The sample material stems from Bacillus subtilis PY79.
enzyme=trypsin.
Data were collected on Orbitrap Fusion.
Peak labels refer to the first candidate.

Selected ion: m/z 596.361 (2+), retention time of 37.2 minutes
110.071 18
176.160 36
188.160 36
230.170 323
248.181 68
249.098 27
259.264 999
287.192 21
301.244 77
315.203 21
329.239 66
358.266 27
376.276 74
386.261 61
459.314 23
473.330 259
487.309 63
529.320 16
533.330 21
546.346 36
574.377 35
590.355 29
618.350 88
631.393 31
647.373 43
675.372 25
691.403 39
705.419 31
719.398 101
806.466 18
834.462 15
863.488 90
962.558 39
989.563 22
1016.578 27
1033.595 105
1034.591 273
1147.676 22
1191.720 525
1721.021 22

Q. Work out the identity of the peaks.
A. 230.17 (tag ion), 301.24 (a1), 329.24 (b1), 358.27 (a2), 376.28 (y1), 386.26 (b2), 459.31 (a3), 473.33 (y2), 487.31 (b3), 574.38 (y3), 590.36 (a4), 618.35 (b4), 691.40 (a5), 705.42 (y4), 719.40 (b5), 806.47 (y5), 863.49 (y6), 1191.72 (precursor)

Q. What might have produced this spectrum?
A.
  [+229.1629]-VGTMTPK[+229.1629], 99%

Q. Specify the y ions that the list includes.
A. y1, y2, y3, y4, y5 and y6.

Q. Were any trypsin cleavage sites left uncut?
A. None.